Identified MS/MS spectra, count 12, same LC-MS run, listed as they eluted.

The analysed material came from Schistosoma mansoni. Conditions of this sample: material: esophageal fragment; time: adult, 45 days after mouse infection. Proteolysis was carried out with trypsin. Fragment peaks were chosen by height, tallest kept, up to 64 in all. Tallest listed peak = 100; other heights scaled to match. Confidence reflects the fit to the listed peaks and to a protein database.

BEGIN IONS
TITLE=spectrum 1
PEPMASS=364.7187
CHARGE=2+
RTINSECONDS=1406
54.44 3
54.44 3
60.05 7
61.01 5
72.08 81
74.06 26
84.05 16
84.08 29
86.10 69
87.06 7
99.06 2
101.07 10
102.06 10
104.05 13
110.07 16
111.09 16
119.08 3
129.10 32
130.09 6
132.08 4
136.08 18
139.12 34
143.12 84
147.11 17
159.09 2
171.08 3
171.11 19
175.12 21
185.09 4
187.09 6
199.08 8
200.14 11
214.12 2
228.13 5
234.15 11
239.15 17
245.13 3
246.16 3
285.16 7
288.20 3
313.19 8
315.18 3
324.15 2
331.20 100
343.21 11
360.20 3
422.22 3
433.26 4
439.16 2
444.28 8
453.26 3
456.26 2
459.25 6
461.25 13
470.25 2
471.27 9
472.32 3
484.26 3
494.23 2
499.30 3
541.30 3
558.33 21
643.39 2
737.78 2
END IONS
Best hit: AVNIPSK, 99%
Theoretical neutral mass: 727.4228 Da
Mass error: +0.0 ppm
Explained intensity: 62%
From protein: Phosphorylase b kinase regulatory subunit (A0A3Q0KRG1)
Fragment assignments: 60.05 Imm-S; 72.08 Imm-V; 84.08 Imm-K-17; 86.10 Imm-L/I; 87.06 Imm-N; 129.10 y1-18; 130.09 y1-17; 143.12 a2; 147.11 y1; 171.11 b2; 185.09 int PS; 200.14 int NI-28; 214.12 int VN; 228.13 int NI; 234.15 y2; 285.16 b3; 313.19 y3-18; 331.20 y3; 444.28 y4; 541.30 y5-17; 558.33 y5

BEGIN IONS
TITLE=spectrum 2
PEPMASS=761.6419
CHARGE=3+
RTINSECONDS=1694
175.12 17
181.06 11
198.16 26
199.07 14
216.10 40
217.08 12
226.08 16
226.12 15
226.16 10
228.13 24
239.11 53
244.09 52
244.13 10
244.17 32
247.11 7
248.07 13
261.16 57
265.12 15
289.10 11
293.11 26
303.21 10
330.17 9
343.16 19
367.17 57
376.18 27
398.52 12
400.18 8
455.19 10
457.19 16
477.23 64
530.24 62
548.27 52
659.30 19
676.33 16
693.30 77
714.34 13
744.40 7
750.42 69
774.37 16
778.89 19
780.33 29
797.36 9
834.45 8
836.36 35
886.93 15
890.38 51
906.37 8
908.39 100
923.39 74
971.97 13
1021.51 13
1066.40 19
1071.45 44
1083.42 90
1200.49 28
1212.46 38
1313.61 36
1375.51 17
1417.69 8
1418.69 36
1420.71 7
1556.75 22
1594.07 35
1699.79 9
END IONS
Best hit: THQYYSQYEC(+57.02)SC(+57.02)QATDNK, 99%
Theoretical neutral mass: 2281.9004 Da
Mass error: +1.5 ppm
Explained intensity: 64%
Fragment assignments: 199.07 int TD-18; 216.10 int SQ; 217.08 int TD; 239.11 b2; 244.13 y2-17; 248.07 int C(+57.02)S; 261.16 y2; 265.12 int YE-28; 289.10 int C(+57.02)Q; 293.11 int YE; 367.17 b3; 376.18 y3; 455.19 int QYY; 477.23 y4; 530.24 b4; 548.27 y5; 659.30 y6-17; 676.33 y6; 693.30 b5; 780.33 b6; 836.36 y7; 890.38 b7-18; 906.37 y8-17; 908.39 b7; 923.39 y8; 1066.40 y9-17; 1071.45 b8; 1083.42 y9; 1200.49 b9; 1212.46 y10

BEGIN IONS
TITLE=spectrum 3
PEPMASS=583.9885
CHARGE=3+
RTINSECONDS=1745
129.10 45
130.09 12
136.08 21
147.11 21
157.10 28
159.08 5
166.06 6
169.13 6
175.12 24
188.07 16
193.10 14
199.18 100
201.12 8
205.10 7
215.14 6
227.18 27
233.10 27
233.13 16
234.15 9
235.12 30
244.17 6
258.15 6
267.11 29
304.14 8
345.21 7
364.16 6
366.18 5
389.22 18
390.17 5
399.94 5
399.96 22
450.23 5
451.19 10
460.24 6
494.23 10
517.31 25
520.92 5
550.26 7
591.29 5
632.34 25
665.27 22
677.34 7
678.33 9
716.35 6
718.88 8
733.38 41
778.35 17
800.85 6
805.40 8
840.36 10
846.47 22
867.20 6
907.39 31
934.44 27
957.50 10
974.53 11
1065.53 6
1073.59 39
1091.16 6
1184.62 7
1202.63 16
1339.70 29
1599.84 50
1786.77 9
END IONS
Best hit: LISPHEVQITDKNQK, 99%
Theoretical neutral mass: 1748.9421 Da
Mass error: +0.9 ppm
Explained intensity: 55%
Fragment assignments: 129.10 y1-18; 130.09 y1-17; 147.11 y1; 199.18 a2; 201.12 int IS; 215.14 int IT; 227.18 b2; 235.12 int PH; 258.15 y2-17; 267.11 int HE; 364.16 int PHE; 366.18 int HEV; 389.22 y3; 451.19 int SPHE; 494.23 int HEVQ; 517.31 y4; 591.29 int PHEVQ; 632.34 y5; 716.35 y6-17; 718.88 y12^2; 733.38 y6; 846.47 y7; 957.50 y8-17; 974.53 y8; 1073.59 y9; 1184.62 y10-18; 1202.63 y10; 1339.70 y11

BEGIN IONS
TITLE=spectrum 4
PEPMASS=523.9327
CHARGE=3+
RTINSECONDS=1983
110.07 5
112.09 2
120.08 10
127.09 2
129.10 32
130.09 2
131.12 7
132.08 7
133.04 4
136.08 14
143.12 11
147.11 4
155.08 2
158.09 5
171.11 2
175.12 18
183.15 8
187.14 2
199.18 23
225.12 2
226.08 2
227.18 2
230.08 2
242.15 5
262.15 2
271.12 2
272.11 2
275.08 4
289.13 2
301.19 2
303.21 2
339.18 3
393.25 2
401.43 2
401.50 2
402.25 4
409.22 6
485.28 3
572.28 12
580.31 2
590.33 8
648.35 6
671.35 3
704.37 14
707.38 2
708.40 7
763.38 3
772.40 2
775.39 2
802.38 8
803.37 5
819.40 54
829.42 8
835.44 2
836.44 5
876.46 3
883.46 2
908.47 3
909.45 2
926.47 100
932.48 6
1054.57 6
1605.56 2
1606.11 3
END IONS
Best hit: IQNC(+57.02)KPGTVYSFR, 99%
Theoretical neutral mass: 1568.7769 Da
Mass error: -0.4 ppm
Explained intensity: 44%
From protein: Titin (A0A5K4F423)
Fragment assignments: 112.09 Imm-R-17; 120.08 Imm-F; 127.09 int PG-28; 133.04 Imm-C(cam); 136.08 Imm-Y; 155.08 int PG; 158.09 y1-17; 175.12 y1; 225.12 b2-17; 242.15 b2; 275.08 int NC(+57.02); 289.13 int C(+57.02)K; 409.22 y3; 572.28 y4; 671.35 y5; 772.40 y6; 829.42 y7; 908.47 y8-18; 909.45 y8-17; 926.47 y8; 1054.57 y9

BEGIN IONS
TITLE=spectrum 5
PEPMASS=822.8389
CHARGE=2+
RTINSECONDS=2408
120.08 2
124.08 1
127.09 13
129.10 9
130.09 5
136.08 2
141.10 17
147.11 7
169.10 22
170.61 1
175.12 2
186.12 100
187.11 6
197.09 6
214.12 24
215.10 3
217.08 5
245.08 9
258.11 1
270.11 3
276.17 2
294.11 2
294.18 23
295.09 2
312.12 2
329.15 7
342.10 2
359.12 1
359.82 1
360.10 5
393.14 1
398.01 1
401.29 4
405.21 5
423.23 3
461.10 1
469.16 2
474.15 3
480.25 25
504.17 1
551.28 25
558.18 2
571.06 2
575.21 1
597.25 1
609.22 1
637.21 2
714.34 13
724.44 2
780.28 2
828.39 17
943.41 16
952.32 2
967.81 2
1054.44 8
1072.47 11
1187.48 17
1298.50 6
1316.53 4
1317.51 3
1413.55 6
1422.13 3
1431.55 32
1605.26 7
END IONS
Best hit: NVDEDEDNYAGEFK, 99%
Theoretical neutral mass: 1643.6587 Da
Mass error: +2.7 ppm
Explained intensity: 78%
Fragment assignments: 120.08 Imm-F; 129.10 y1-18; 130.09 y1-17; 136.08 Imm-Y; 147.11 y1; 186.12 a2; 187.11 int VD-28; 197.09 b2-17; 214.12 b2; 215.10 int VD; 217.08 int DE-28; 245.08 int DE; 258.11 int AGE; 276.17 y2-18; 294.18 y2; 312.12 b3-17; 329.15 b3; 342.10 int DED-18; 359.12 int EDN; 360.10 int DED; 405.21 y3-18; 423.23 y3; 474.15 int DEDN; 480.25 y4; 551.28 y5; 714.34 y6; 828.39 y7; 943.41 y8; 1054.44 y9-18; 1072.47 y9; 1187.48 y10; 1316.53 y11; 1413.55 y12-18; 1431.55 y12

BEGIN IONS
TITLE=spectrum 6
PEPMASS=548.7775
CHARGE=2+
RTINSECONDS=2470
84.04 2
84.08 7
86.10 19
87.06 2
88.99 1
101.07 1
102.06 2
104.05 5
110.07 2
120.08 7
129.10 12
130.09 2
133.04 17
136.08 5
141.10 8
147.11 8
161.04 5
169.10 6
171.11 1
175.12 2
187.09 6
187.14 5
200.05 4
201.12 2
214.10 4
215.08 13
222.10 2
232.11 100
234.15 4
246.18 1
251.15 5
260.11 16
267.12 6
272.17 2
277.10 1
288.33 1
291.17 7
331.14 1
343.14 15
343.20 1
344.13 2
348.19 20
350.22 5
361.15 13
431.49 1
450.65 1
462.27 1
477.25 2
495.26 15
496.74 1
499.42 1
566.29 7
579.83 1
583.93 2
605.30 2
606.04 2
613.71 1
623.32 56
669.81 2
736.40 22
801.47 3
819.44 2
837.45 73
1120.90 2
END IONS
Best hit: C(+57.02)VTLGAFGGSK, 99%
Theoretical neutral mass: 1095.5383 Da
Mass error: +2.0 ppm
Explained intensity: 78%
From protein: PKS_ER domain-containing protein (A0A5K4F542)
Fragment assignments: 84.08 Imm-K-17; 86.10 Imm-L/I; 120.08 Imm-F; 129.10 y1-18; 130.09 y1-17; 133.04 a1; 147.11 y1; 171.11 int LG; 201.12 int VT; 232.11 a2; 234.15 y2; 260.11 b2; 291.17 y3; 343.14 b3-18; 343.20 int TLGA; 348.19 y4; 361.15 b3; 477.25 y5-18; 495.26 y5; 566.29 y6; 605.30 y7-18; 623.32 y7; 736.40 y8; 819.44 y9-18; 837.45 y9

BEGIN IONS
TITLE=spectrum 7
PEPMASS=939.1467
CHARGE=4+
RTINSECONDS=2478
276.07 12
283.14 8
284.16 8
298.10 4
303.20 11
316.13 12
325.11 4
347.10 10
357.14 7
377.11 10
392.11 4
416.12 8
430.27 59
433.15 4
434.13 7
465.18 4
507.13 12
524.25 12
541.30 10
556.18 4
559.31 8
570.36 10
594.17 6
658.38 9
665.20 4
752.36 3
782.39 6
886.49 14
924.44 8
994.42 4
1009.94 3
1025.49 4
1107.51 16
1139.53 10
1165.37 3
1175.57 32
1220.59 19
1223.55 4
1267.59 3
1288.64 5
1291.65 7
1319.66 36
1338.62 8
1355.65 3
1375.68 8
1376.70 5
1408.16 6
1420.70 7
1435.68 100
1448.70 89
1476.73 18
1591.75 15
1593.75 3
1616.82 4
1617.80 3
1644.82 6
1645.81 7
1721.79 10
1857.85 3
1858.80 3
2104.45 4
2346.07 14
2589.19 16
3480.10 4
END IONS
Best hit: GC(+57.02)TDC(+57.02)AC(+57.02)DPQGSVSLQC(+57.02)HEDTSLC(+57.02)EC(+57.02)RPGIVGK, 90%
Theoretical neutral mass: 3752.5416 Da
Mass error: +4.3 ppm
Explained intensity: 29%
Fragment assignments: 283.14 int PQG; 303.20 y3; 347.10 int DC(+57.02)A; 377.11 int C(+57.02)TD; 392.11 int C(+57.02)AC(+57.02); 416.12 b4-18; 434.13 b4; 507.13 int DC(+57.02)AC(+57.02); 570.36 y6; 594.17 b5; 665.20 b6; 886.49 y8; 1165.37 b10; 1175.57 y10; 1288.64 y11; 1375.68 y12; 1476.73 y13; 1591.75 y14; 1857.85 y16; 2346.07 y20; 2589.19 y23

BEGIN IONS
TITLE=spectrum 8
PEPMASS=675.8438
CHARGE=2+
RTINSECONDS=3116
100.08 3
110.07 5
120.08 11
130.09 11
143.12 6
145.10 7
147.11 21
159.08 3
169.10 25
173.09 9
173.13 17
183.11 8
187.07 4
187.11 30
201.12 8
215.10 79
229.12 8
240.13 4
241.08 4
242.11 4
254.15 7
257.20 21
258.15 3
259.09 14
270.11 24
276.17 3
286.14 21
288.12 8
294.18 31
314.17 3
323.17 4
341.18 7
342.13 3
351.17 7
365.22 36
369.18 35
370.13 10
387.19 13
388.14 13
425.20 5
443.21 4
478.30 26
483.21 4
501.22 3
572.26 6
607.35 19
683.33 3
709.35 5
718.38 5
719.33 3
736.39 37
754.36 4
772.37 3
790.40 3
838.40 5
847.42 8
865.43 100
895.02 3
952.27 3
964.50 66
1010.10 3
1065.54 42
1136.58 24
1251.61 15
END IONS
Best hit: VDATVEEELAFK, 99%
Theoretical neutral mass: 1349.6715 Da
Mass error: +1.2 ppm
Explained intensity: 84%
From protein: Protein disulfide-isomerase (G4LYC3)
Fragment assignments: 120.08 Imm-F; 130.09 y1-17; 145.10 int AT-28; 147.11 y1; 159.08 int DA-28; 173.09 int AT; 173.13 int TV-28; 183.11 int TV-18; 187.07 int DA; 187.11 a2; 201.12 int TV; 215.10 b2; 229.12 int VE; 241.08 int EE-18; 258.15 a3; 259.09 int EE; 270.11 int DAT-18; 276.17 y2-18; 286.14 b3; 288.12 int DAT; 294.18 y2; 314.17 int ELA; 365.22 y3; 369.18 b4-18; 370.13 int EEE-18; 387.19 b4; 388.14 int EEE; 443.21 int EELA; 478.30 y4; 501.22 int EEEL; 607.35 y5; 718.38 y6-18; 736.39 y6; 847.42 y7-18; 865.43 y7; 964.50 y8; 1065.54 y9; 1136.58 y10; 1251.61 y11

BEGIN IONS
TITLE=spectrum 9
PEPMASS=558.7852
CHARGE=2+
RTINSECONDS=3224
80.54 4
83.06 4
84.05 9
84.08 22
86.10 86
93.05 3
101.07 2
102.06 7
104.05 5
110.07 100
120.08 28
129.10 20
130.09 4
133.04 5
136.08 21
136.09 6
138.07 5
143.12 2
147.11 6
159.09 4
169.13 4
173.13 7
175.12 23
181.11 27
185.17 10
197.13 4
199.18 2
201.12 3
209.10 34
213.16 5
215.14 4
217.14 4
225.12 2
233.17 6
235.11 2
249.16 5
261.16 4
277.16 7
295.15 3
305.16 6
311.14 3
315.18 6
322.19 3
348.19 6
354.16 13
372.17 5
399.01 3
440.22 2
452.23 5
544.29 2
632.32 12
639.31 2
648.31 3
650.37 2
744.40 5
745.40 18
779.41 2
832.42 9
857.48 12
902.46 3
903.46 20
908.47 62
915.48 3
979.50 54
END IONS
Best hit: HAYLYFFR, 99%
Theoretical neutral mass: 1115.5553 Da
Mass error: +0.5 ppm
Explained intensity: 69%
From protein: Ubiquitin carboxyl-terminal hydrolase (G4LXM5)
Fragment assignments: 86.10 Imm-L/I; 110.07 Imm-H; 120.08 Imm-F; 136.08 Imm-Y; 175.12 y1; 181.11 a2; 209.10 b2; 235.11 int AY; 249.16 int YL-28; 277.16 int YL; 295.15 int FF; 305.16 y2-17; 311.14 int YF; 322.19 y2; 348.19 int AYL; 354.16 b3-18; 372.17 b3; 440.22 int YLY; 452.23 y3-17; 632.32 y4; 648.31 b5; 745.40 y5; 908.47 y6; 979.50 y7

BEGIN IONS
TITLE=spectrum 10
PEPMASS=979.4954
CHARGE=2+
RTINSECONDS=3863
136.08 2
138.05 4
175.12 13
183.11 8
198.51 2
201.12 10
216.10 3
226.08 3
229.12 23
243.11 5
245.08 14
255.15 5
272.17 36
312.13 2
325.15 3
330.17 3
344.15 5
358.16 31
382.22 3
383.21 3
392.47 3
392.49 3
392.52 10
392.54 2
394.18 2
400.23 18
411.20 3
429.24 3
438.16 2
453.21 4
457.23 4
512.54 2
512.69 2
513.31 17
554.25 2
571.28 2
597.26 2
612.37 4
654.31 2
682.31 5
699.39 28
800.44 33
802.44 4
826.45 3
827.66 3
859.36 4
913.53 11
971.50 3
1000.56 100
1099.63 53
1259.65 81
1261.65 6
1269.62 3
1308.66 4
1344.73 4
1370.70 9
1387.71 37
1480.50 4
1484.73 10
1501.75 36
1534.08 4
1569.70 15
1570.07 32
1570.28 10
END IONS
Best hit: IDEVNQC(+57.02)VSLTWLQPR, 99%
Theoretical neutral mass: 1956.9727 Da
Mass error: +1.8 ppm
Explained intensity: 77%
From protein: 26S proteasome non-ATPase regulatory subunit 13 (C4QP66)
Fragment assignments: 175.12 y1; 201.12 a2; 229.12 b2; 243.11 int NQ; 245.08 int DE; 255.15 y2-17; 272.17 y2; 330.17 a3; 344.15 int DEV; 358.16 b3; 382.22 y3-18; 383.21 y3-17; 400.23 y3; 429.24 a4; 457.23 b4; 513.31 y4; 571.28 b5; 682.31 b6-17; 699.39 y5; 800.44 y6; 859.36 b7; 913.53 y7; 1000.56 y8; 1099.63 y9; 1259.65 y10; 1387.71 y11; 1484.73 y12-17; 1501.75 y12

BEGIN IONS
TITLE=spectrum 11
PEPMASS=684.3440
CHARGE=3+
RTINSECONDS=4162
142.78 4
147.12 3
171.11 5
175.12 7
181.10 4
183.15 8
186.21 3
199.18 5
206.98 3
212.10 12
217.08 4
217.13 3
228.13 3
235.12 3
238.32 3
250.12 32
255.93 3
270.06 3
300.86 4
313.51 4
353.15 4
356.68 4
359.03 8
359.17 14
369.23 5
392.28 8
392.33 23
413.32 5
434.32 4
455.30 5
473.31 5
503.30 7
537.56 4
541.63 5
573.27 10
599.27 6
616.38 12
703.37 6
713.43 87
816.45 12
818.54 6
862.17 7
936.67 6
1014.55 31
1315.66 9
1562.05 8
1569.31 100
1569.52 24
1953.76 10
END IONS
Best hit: ESATDILSGYPTLDDLNVK, 90%
Theoretical neutral mass: 2050.0106 Da
Mass error: -0.2 ppm
Explained intensity: 12%
From protein: NADH dehydrogenase [ubiquinone] 1 alpha subcomplex subunit 9, mitochondrial (A0A3Q0KK25)
Fragment assignments: 217.08 b2; 455.30 y4-18; 473.31 y4; 599.27 b6-18; 703.37 y6; 816.45 y7; 1014.55 y9

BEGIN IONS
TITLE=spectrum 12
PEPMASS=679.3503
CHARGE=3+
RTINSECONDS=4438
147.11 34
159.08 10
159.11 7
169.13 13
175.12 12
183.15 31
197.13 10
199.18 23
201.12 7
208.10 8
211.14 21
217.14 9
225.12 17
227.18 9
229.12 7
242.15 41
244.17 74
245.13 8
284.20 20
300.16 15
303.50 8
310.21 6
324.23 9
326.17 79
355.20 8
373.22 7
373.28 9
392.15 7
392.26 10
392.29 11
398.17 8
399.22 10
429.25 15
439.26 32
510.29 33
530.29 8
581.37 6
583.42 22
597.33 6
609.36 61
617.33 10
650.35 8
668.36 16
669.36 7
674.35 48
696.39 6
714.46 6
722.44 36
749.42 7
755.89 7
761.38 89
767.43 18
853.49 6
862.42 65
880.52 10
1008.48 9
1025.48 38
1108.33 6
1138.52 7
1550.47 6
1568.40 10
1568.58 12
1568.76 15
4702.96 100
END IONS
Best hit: ASPLDLAVIMYTSGSTGQPK, 99%
Theoretical neutral mass: 2035.0296 Da
Mass error: -0.3 ppm
Explained intensity: 57%
From protein: long-chain-fatty-acid--CoA ligase (A0A3Q0KJU6)
Fragment assignments: 147.11 y1; 159.08 b2; 244.17 y2; 284.20 int LAV; 300.16 int DLA; 326.17 int PLD; 355.20 y3-17; 399.22 int DLAV; 429.25 y4; 439.26 int PLDL; 510.29 int PLDLA; 530.29 y5; 597.33 b6; 609.36 int PLDLAV; 617.33 y6; 650.35 b7-18; 668.36 b7; 674.35 y7; 749.42 b8-18; 761.38 y8; 767.43 b8; 862.42 y9; 880.52 b9; 1025.48 y10; 1138.52 y11-18